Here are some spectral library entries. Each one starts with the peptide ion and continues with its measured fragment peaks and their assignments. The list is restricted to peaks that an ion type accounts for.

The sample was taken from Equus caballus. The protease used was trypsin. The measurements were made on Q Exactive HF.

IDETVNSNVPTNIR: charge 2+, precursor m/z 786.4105
peak_mz = 175.120 I = 135 ann = y1
peak_mz = 201.124 I = 110 ann = a2
peak_mz = 229.119 I = 357 ann = b2
peak_mz = 245.077 I = 71 ann = internal DE
peak_mz = 328.115 I = 320 ann = internal DET-18
peak_mz = 346.126 I = 85 ann = internal DET
peak_mz = 358.163 I = 83 ann = b3
peak_mz = 441.200 I = 147 ann = b4-18
peak_mz = 583.319 I = 136 ann = y5-17
peak_mz = 600.348 I = 1000 ann = y5
peak_mz = 699.416 I = 141 ann = y6
peak_mz = 813.462 I = 86 ann = y7
peak_mz = 900.491 I = 221 ann = y8
peak_mz = 1014.532 I = 643 ann = y9
peak_mz = 1113.602 I = 101 ann = y10
Est. probability: 99%

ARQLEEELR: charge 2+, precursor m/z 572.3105
peak_mz = 157.109 I = 49 ann = y1-18
peak_mz = 158.093 I = 238 ann = y1-17
peak_mz = 175.120 I = 1000 ann = y1
peak_mz = 211.119 I = 417 ann = b2-17
peak_mz = 228.146 I = 145 ann = b2
peak_mz = 271.178 I = 70 ann = y2-17
peak_mz = 288.204 I = 964 ann = y2
peak_mz = 339.179 I = 170 ann = b3-17
peak_mz = 417.247 I = 162 ann = y3
peak_mz = 528.279 I = 52 ann = y4-18
peak_mz = 546.288 I = 168 ann = y4
peak_mz = 598.332 I = 216 ann = b5
peak_mz = 675.333 I = 203 ann = y5
peak_mz = 699.379 I = 60 ann = a6
peak_mz = 727.375 I = 247 ann = b6
peak_mz = 788.416 I = 213 ann = y6
peak_mz = 828.424 I = 375 ann = a7
peak_mz = 856.418 I = 680 ann = b7
peak_mz = 898.463 I = 133 ann = y7-18
peak_mz = 899.446 I = 64 ann = y7-17
peak_mz = 916.477 I = 242 ann = y7
Est. probability: 90%

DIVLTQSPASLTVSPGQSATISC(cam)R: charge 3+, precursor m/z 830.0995
peak_mz = 133.043 I = 55 ann = imm. C(cam)
peak_mz = 141.103 I = 58 ann = internal PA-28
peak_mz = 155.082 I = 74 ann = internal PG
peak_mz = 157.098 I = 58 ann = internal SP-28
peak_mz = 169.097 I = 65 ann = internal PA
peak_mz = 175.120 I = 106 ann = y1
peak_mz = 185.093 I = 93 ann = internal SP
peak_mz = 185.166 I = 54 ann = internal IV-28
peak_mz = 197.129 I = 95 ann = internal LT-18
peak_mz = 201.124 I = 833 ann = a2
peak_mz = 212.104 I = 60 ann = internal TQ-18
peak_mz = 213.161 I = 68 ann = internal IV
peak_mz = 215.140 I = 193 ann = internal LT
peak_mz = 229.119 I = 922 ann = b2
peak_mz = 230.113 I = 64 ann = internal TQ
peak_mz = 238.120 I = 175 ann = internal SPA-18
peak_mz = 256.130 I = 69 ann = internal SPA
peak_mz = 283.141 I = 203 ann = internal PGQ
peak_mz = 328.188 I = 632 ann = b3
peak_mz = 441.273 I = 54 ann = b4
peak_mz = 636.317 I = 66 ann = y5
peak_mz = 707.354 I = 71 ann = y6
peak_mz = 757.416 I = 90 ann = b7
peak_mz = 794.389 I = 388 ann = y7
peak_mz = 979.466 I = 245 ann = y9
peak_mz = 1076.519 I = 1000 ann = y10
peak_mz = 1163.548 I = 590 ann = y11
peak_mz = 1262.617 I = 64 ann = y12
peak_mz = 1263.613 I = 87 ann = y12 isotope
peak_mz = 1363.660 I = 102 ann = y13
Est. probability: 99%

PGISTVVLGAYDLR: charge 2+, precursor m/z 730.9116
peak_mz = 136.076 I = 214 ann = imm. Y
peak_mz = 143.118 I = 93 ann = internal GI-28
peak_mz = 155.082 I = 889 ann = b2
peak_mz = 158.093 I = 68 ann = y1-17
peak_mz = 171.114 I = 49 ann = internal GI
peak_mz = 173.129 I = 89 ann = internal IS-28
peak_mz = 175.120 I = 333 ann = y1
peak_mz = 183.113 I = 44 ann = internal IS-18
peak_mz = 201.124 I = 198 ann = internal IS
peak_mz = 240.171 I = 66 ann = a3
peak_mz = 268.166 I = 290 ann = b3
peak_mz = 288.204 I = 1000 ann = y2
peak_mz = 337.188 I = 53 ann = b4-18
peak_mz = 355.199 I = 84 ann = b4
peak_mz = 438.236 I = 90 ann = b5-18
peak_mz = 694.353 I = 321 ann = y6
peak_mz = 807.437 I = 347 ann = y7
peak_mz = 906.506 I = 404 ann = y8
peak_mz = 1005.569 I = 236 ann = y9
peak_mz = 1106.619 I = 238 ann = y10
peak_mz = 1193.652 I = 367 ann = y11
Est. probability: 99%